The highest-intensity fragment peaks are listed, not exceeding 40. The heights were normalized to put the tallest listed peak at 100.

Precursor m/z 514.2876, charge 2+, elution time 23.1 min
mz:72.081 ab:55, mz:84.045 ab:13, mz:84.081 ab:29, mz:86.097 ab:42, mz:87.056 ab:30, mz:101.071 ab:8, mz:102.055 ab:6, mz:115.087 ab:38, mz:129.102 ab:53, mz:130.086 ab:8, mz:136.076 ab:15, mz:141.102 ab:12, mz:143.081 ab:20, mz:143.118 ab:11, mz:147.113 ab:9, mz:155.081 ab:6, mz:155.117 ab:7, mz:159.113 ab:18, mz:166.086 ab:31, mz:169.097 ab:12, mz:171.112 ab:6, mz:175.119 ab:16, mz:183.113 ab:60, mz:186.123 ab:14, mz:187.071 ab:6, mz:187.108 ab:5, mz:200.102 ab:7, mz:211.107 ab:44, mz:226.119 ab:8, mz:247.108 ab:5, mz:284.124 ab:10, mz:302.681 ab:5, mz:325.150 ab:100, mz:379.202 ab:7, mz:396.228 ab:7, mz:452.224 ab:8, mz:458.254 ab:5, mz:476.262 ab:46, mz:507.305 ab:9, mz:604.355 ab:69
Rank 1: (-17.03)-QVNVPGFRK [secure]
Explained intensity: 58%
Bonds covered: 5 of 8
From protein: Trigger factor (tig, A0A0B6AMQ8)
Residues: 38-46
Order not shown by the fragments: Q1-V2, G6-R8
Interpreted peaks:
- 72.081: imm(V)
- 84.045: a1
- 84.081: imm(K-NH3)
- 87.056: imm(N)
- 101.071: imm(Q)
- 129.102: y1-H2O
- 130.086: y1-NH3
- 147.113: y1
- 155.081: int. PG
- 183.113: a2
- 211.107: b2
- 302.681: y5++
- 325.150: b3
- 507.305: y4
- 604.355: y5

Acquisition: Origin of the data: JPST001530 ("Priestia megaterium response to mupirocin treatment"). Source organism: Priestia megaterium NBRC 15308 = ATCC 14581. Conditions of this sample: strain: NBRC 15308 (ATCC 14581). Enzyme used for proteolysis: trypsin. MS/MS acquired on Q Exactive.